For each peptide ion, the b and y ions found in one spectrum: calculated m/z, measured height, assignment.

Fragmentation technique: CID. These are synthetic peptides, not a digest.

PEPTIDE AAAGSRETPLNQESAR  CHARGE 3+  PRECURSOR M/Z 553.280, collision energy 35
214.119	3	b3+
246.156	1	y2+
295.648	3	y5++
333.188	14	y3+
352.670	12	y6++
358.172	2	b5+
372.685	13	b8++
421.212	6	b9++
457.738	56	y8++
462.231	23	y4+
477.754	27	b10++
508.262	5	y9++
514.273	2	b6+
534.775	24	b11++
572.783	1	y10++
590.289	29	y5+
598.805	12	b12++
643.316	4	b7+
650.834	2	y11++
663.326	8	b13++
694.350	6	y12++
704.332	30	y6+
706.842	4	b14++
722.861	28	y13++
744.363	31	b8+
758.379	100	y14++
793.898	7	y15++
817.416	3	y7+
914.469	13	y8+
954.500	9	b10+
1068.543	2	b11+

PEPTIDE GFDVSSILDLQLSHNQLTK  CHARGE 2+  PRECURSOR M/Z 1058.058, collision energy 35
320.124	8	b3+
361.245	8	y3+
419.193	4	b4+
489.303	16	y4+
506.225	4	b5+
591.336	10	y10++
593.257	16	b6+
603.346	18	y5+
705.391	10	y12++
706.341	18	b7+
740.405	45	y6+
756.888	18	b14++
761.933	8	y13++
805.449	29	y14++
813.910	53	b15++
819.425	14	b8+
827.437	76	y7+
877.939	14	b16++
898.499	45	y16++
934.452	29	b9+
940.521	75	y8+
956.013	31	y17++
985.005	47	b18++
1029.547	100	y18++
1047.536	8	b10+
1068.580	16	y9+
1175.594	10	b11+
1181.664	69	y10+
1288.678	20	b12+
1296.691	84	y11+
1375.710	14	b13+
1409.775	65	y12+
1512.769	20	b14+
1522.859	18	y13+
1609.891	10	y14+
1626.812	20	b15+
1696.923	16	y15+
1754.871	16	b16+
1867.955	18	b17+
1911.018	2	y17+
1969.003	6	b18+

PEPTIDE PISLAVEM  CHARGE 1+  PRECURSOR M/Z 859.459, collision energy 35
298.176	8	b3+
411.260	16	b4+
449.206	2	y4+
482.297	70	b5+
562.291	6	y5+
581.366	100	b6+
649.323	8	y6+
710.408	87	b7+
762.407	3	y7+

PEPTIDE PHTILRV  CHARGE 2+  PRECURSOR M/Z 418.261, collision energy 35
235.119	100	b2+
274.187	2	y2+
336.167	4	b3+
359.722	25	b6++
369.735	48	y6++
387.271	7	y3+
500.355	13	y4+
562.335	1	b5+
601.403	83	y5+
738.462	3	y6+

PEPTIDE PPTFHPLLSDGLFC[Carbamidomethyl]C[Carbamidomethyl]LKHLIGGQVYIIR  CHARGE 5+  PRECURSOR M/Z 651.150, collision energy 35
201.147	1	y3++
282.679	4	y4++
288.203	8	y2+
290.648	3	b5++
296.160	2	b3+
332.213	3	y5++
339.174	6	b6++
395.716	15	b7++
396.242	9	y6++
401.287	22	y3+
423.587	3	y11+++
424.753	4	y7++
443.229	5	b4+
452.258	16	b8++
453.264	4	y8++
466.286	3	y12+++
495.774	7	b9++
503.980	3	y13+++
509.806	8	y9++
553.287	15	b10++
557.324	4	y14+++
564.350	100	y4+
566.348	17	y10++
580.288	85	b5+
581.798	78	b11++
610.667	8	y15+++
634.877	23	y11++
638.340	41	b12++
659.690	3	y16+++
661.999	10	b17+++
663.419	43	y5+
677.341	4	b6+
697.385	11	y17+++
698.925	12	y12++
707.685	29	b18+++
711.874	20	b13++
716.392	15	y18+++
745.380	55	b19+++
754.734	10	y19+++
755.467	14	y13++
783.075	19	b20+++
783.745	44	y20+++
790.425	55	b7+
791.477	26	y6+
802.082	12	b21+++
821.440	56	y21+++
835.482	21	y14++
848.499	19	y7+
859.134	14	y22+++
863.775	39	b23+++
871.905	9	b15++
891.485	13	y23+++
896.798	15	b24+++
903.509	12	b8+
905.520	73	y8+
915.497	15	y15++
928.447	10	b16++
937.172	5	y24+++
951.152	3	b25+++
986.194	3	y25+++
989.032	13	y16++
990.541	6	b9+
992.495	7	b17++
1018.604	12	y9+
1019.877	7	y26+++
1026.542	1	b27+++
1045.574	1	y17++
1052.228	6	y27+++
1061.024	2	b18++
1074.084	3	y18++
1105.568	2	b10+
1117.566	2	b19++
1131.688	3	y10+
1162.589	2	b11+
1174.108	1	b20++
1175.114	1	y20++
1275.673	3	b12+

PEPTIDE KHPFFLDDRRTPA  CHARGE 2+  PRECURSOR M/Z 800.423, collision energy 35
266.161	4	b2+
288.155	2	y3+
385.721	2	b6++
444.257	7	y4+
510.282	4	b4+
600.358	79	y5+
619.320	5	y10++
657.351	13	b5+
667.846	100	y11++
707.373	6	b11++
715.385	21	y6+
736.376	51	y12++
755.899	32	b12++
770.435	20	b6+
830.411	3	y7+
885.462	34	b7+
943.496	1	y8+
1000.489	77	b8+
1156.590	5	b9+
1334.685	7	y11+
1471.744	1	y12+

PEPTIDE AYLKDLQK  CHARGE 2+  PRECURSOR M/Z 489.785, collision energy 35
147.113	8	y1+
235.108	56	b2+
238.647	2	b4++
275.171	4	y2+
316.192	2	y5++
348.192	12	b3+
352.703	1	b6++
372.734	62	y6++
388.255	57	y3+
416.732	3	b7++
454.266	52	y7++
476.287	6	b4+
503.282	40	y4+
591.314	48	b5+
631.377	72	y5+
704.398	12	b6+
744.461	100	y6+
832.456	30	b7+
907.525	1	y7+

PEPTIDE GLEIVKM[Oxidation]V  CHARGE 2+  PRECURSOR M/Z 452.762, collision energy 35
171.113	39	b2+
246.646	2	y4++
265.122	30	y2+
300.155	46	b3+
367.709	44	y6++
393.217	73	y3+
394.223	88	b7++
413.239	51	b4+
424.252	3	y7++
492.285	100	y4+
512.308	59	b5+
605.369	86	y5+
640.403	18	b6+
734.412	59	y6+
787.438	49	b7+

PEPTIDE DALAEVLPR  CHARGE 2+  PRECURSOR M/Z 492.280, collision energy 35
175.119	3	y1+
187.071	12	b2+
272.172	82	y2+
300.155	47	b3+
342.706	3	y6++
371.193	39	b4+
385.256	56	y3+
399.248	44	y7++
434.766	1	y8++
484.324	30	y4+
500.235	12	b5+
599.304	50	b6+
613.367	77	y5+
684.404	100	y6+
712.388	67	b7+
797.488	13	y7+
809.440	2	b8+

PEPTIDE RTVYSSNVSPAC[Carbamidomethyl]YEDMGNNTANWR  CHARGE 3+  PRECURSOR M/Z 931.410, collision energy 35
304.164	1	b5++
324.167	1	y5++
357.224	3	b3+
361.198	13	y2+
381.188	1	y6++
438.210	2	y7++
454.235	4	b8++
466.720	3	y8++
475.241	23	y3+
497.751	5	b9++
520.288	6	b4+
532.241	4	y9++
546.278	14	y4+
581.796	4	b11++
589.754	4	y10++
607.320	4	b5+
647.326	21	y5+
654.275	4	y11++
661.812	4	b12++
694.352	5	b6+
735.807	9	y12++
743.343	14	b13++
761.369	23	y6+
807.865	17	b14++
808.395	24	b7+
815.822	9	y13++
851.341	5	y14++
865.378	23	b15++
875.412	17	y7+
899.867	100	y15++
907.463	65	b8+
943.383	7	y16++
959.409	10	b17++
992.917	3	y17++
994.495	54	b9+
1016.430	16	b18++
1049.939	4	y18++
1063.474	14	y9+
1073.452	22	b19++
1091.548	1	b10+
1093.455	4	y19++
1123.976	23	b20++
1136.971	5	y20++
1159.494	20	b21++
1162.585	12	b11+
1178.501	15	y10+
1216.516	33	b22++
1218.503	5	y21++
1307.543	7	y11+
1309.555	29	b23++
1318.561	1	y23++
1322.616	6	b12+
1470.607	4	y12+
1485.679	2	b13+
1614.722	4	b14+
1630.637	3	y13+
1729.749	3	b15+
1798.727	3	y15+
1860.789	1	b16+

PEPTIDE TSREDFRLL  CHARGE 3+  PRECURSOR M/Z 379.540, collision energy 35
132.102	3	y1+
189.087	3	b2+
201.147	1	y3++
237.619	2	b4++
245.186	4	y2+
274.681	3	y4++
295.132	10	b5++
332.195	2	y5++
345.188	3	b3+
396.716	1	y6++
401.287	15	y3+
446.717	8	b7++
474.231	2	b4+
474.767	49	y7++
503.259	25	b8++
518.283	100	y8++
548.355	19	y4+
589.258	3	b5+
663.382	2	y5+

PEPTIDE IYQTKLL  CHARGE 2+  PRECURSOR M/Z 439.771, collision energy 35
132.102	4	y1+
245.186	6	y2+
277.155	46	b2+
301.697	3	y5++
373.281	5	y3+
374.224	10	b6++
383.229	6	y6++
405.213	13	b3+
474.329	27	y4+
506.261	4	b4+
602.387	100	y5+
634.356	8	b5+
747.440	25	b6+
765.451	12	y6+